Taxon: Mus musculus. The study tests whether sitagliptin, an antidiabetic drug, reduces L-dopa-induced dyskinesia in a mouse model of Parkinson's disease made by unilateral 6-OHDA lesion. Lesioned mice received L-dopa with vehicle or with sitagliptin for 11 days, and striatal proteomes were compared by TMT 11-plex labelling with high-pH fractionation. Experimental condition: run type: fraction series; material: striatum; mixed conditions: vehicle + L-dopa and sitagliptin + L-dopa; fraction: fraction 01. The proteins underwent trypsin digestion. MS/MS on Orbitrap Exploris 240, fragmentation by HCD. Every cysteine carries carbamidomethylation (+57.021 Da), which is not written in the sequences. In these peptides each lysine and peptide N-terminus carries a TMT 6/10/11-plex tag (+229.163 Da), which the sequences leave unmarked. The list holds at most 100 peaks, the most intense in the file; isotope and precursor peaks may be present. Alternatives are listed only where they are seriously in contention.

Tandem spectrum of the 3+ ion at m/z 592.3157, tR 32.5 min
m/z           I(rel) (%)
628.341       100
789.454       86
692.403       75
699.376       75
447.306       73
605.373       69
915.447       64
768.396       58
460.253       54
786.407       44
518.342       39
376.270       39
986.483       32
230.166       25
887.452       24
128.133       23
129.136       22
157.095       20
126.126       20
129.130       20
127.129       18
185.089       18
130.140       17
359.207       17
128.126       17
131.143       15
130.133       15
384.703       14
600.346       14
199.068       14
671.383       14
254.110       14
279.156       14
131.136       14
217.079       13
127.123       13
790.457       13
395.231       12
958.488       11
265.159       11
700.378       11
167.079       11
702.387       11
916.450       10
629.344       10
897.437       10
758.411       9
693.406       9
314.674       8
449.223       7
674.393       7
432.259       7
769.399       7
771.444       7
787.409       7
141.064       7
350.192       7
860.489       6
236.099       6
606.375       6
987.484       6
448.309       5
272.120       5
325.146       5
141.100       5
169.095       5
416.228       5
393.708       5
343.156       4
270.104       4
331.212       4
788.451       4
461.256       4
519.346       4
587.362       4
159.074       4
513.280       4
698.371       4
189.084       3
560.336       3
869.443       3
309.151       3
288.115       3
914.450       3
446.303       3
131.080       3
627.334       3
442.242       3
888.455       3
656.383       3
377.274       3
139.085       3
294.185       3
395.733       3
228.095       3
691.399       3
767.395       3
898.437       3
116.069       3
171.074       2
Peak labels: 376.270 y1; 447.306 y2; 518.342 y3; 605.373 y4; 692.403 y5; 789.454 y6; 395.231 y6(2+); 860.489 y7; 359.207 b1; 460.253 b2; 628.341 b4; 699.376 b5; 786.407 b6; 915.447 b7; 986.483 b8; 587.362 y4-H2O; 294.185 y4-H2O(2+); 674.393 y5-H2O; 771.444 y6-H2O; 442.242 b2-H2O; 768.396 b6-H2O; 897.437 b7-H2O; 331.212 a1; 432.259 a2; 600.346 a4; 671.383 a5; 758.411 a6; 887.452 a7; 958.488 a8; 131.080 internal-AS-CO; 141.064 internal-AS-H2O; 141.100 internal-PA-CO; 157.095 internal-PS-CO; 159.074 internal-AS; 167.079 internal-PS-H2O; 169.095 internal-PA; 185.089 internal-PS; 189.084 internal-SE-CO; 199.068 internal-SE-H2O; 217.079 internal-SE; 254.110 internal-PSS-H2O; 270.104 internal-ASE-H2O; 272.120 internal-PSS; 288.115 internal-ASE; 343.156 internal-APSS; 230.166 cleaved tag; 126.126 reporter ion; 127.123 reporter ion; 127.129 reporter ion; 128.126 reporter ion; 128.133 reporter ion; 129.130 reporter ion; 129.136 reporter ion; 130.133 reporter ion; 130.140 reporter ion; 131.136 reporter ion; 131.143 reporter ion; 377.274 y1 isotope; 395.733 y6(2+) isotope; 448.309 y2 isotope; 461.256 b2 isotope; 519.346 y3 isotope; 606.375 y4 isotope; 629.344 b4 isotope; 693.406 y5 isotope; 700.378 b5 isotope; 769.399 b6-H2O isotope; 787.409 b6 isotope; 790.457 y6 isotope; 888.455 a7 isotope; 898.437 b7-H2O isotope; 916.450 b7 isotope; 987.484 b8 isotope
Sequences that fit: {"ETPAASEAPSSAAK": "confident"}
Mods: only the fixed ones
Elemental formula: C70[13C]8H129N17[15N]2O27
Calculated monoisotopic mass: 1773.9514 Da
Share of listed intensity explained: 91%
Bond coverage: 12 of 13
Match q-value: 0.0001
Source protein: Brain acid soluble protein 1 (Basp1, Q91XV3)
Position in protein: 182-195
Taxon: Mus musculus
Neutral mass: 1773.925 Da
Residues the ladder does not order: P3-A4